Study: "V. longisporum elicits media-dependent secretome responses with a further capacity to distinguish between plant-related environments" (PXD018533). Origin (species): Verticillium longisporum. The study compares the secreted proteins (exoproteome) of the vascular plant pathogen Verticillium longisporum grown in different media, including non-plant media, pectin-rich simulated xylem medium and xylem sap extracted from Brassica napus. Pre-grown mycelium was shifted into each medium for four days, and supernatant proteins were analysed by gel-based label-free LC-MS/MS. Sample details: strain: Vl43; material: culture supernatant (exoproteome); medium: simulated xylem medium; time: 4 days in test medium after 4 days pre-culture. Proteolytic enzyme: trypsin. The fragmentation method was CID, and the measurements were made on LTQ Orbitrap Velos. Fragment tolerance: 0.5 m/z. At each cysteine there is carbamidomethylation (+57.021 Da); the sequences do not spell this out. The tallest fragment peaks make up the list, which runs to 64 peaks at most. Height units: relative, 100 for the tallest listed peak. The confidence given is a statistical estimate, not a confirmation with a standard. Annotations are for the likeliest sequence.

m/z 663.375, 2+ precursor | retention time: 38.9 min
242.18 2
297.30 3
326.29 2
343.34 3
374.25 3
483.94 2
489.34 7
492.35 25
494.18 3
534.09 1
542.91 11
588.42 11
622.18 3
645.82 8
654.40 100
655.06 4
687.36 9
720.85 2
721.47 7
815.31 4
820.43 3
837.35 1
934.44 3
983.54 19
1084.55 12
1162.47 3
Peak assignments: 374.25 (y3 +NIK), 489.34 (y4 +D), 588.42 (y5 +V), 687.36 (y6 +V), 815.31 (y7 +Q), 983.54 (y9 +PA), 492.35 (y9^2), 1084.55 (y10 +T), 542.91 (y10^2), 343.34 (b3 +QIT), 837.35 (b8), 326.29 (b3-NH3), 494.18 (b5-NH3), 622.18 (b6-NH3), 721.47 (b7-NH3), 820.43 (b8-NH3), 934.44 (b9-H2O), 1162.47 (b11-NH3), 654.40 (prec-H2O^2)
Proposed sequence: QITPAQVVDNIK (secure)
PTMs: none
Chemical formula: C58H100N16O19
Cleavages seen: 7 of 11
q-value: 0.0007
Protein: UVI-1 protein (BN1708_005060, A0A0G4MD48)
Protein positions: 23-34
Cleavage: one end was not made by the enzyme
Order not shown by the fragments: Q1-I2, P4-A5, N10-K12